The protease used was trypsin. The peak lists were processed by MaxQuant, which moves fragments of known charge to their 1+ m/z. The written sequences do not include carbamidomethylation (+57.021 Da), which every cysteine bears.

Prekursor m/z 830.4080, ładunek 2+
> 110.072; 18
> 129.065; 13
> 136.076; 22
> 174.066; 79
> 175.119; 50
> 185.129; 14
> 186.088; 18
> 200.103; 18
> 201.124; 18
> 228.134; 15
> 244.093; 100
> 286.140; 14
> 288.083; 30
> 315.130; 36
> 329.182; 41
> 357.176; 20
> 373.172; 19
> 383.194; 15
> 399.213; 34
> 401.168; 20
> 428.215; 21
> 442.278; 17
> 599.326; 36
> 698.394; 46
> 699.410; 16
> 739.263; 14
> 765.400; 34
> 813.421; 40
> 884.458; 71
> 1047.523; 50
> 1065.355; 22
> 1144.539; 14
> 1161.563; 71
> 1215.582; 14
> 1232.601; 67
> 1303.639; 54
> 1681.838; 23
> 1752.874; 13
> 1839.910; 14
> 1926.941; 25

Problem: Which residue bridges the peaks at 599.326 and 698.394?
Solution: Observed 99.068, residue mass 99.068, matched to valine (V).

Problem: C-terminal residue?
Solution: Arginine (R)

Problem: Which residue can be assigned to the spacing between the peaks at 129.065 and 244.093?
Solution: The step is 115.028; aspartate (D) has residue mass 115.027 and matches it.

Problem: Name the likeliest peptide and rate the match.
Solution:
1) AGDIAANYADVSLSHR, 0.99

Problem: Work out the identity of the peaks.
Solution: 244.093 -> b3, 1161.563 -> y10, 884.458 -> y8, 1232.601 -> y11, 1303.639 -> y12, 175.119 -> y1, 1047.523 -> y9, 698.394 -> y6, 329.182 -> a4, 813.421 -> y7, 599.326 -> y5, 399.213 -> y3, 136.076 -> imm Y, 428.215 -> b5, 357.176 -> b4, 373.172 -> internal ADVS, 110.072 -> imm H, 201.124 -> internal SL, 186.088 -> internal AN, 1144.539 -> y10-NH3, 1215.582 -> y11-NH3, 185.129 -> internal IA, 286.140 -> internal GDI, 129.065 -> b2

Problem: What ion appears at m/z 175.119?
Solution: Peak at m/z 175.119, assigned y1: the last residue (R), charge 1+.

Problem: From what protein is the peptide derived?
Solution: UDP-glucose 4-epimerase (LOC118277511, A0A9R0EYD9, Spodoptera frugiperda), residues 318 to 333 (shared; other genes: 1).

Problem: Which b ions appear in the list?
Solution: b2, b3, b4 and b5.

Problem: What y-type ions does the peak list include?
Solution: y1, y3, y5, y6, y7, y8, y9, y10, y11 and y12.